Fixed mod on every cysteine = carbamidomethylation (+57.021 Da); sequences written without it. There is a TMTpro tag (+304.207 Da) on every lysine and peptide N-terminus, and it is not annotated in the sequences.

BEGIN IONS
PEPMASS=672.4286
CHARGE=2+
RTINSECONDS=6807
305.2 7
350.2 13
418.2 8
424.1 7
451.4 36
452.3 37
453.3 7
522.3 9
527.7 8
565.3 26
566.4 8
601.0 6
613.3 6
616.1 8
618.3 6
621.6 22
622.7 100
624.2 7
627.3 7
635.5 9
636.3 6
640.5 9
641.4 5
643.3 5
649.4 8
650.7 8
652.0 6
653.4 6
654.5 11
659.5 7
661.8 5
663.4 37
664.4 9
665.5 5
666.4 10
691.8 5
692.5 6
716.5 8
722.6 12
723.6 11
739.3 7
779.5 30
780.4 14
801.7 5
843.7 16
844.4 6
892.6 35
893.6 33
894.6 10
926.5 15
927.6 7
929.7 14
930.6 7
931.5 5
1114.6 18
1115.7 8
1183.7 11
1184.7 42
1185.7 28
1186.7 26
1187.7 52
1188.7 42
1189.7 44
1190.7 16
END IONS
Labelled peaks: y1 (451.4), y3 (621.6), y4 (722.6), y5 (779.5), y6 (892.6), b1 (452.3), b2 (565.3), b3 (622.7), precursor-H2O(2+) (663.4), b1 M+1 (453.3), b2 M+1 (566.4)
ID: FIGTGIK
Confidence in the match: secure
Mods: only the fixed ones; Precursor error: -3.2 ppm; Explained intensity: 35%; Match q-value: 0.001; Protein: Autophagy-related protein 2 homolog B (ATG2B, Q96BY7); Position in protein: 578-584; Taxon: Homo sapiens; Order taken from the database: G5-I6

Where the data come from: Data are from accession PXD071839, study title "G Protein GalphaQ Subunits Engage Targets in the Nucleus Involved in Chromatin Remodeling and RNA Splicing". The origin of the sample is Homo sapiens. Conditions of this sample: strain: HEK293A; material: cells; extract: streptavidin pulldown of biotinylated proteins; multiplexed conditions: Galphaq(Q209L)-TurboID, Galphaq(wild type)-TurboID, TurboID-CaaX control. Cleavage enzyme: trypsin. The fragmentation method was CID, and the measurements were made on Orbitrap Fusion. Fragments were measured at unit resolution, so match them within 0.5 m/z.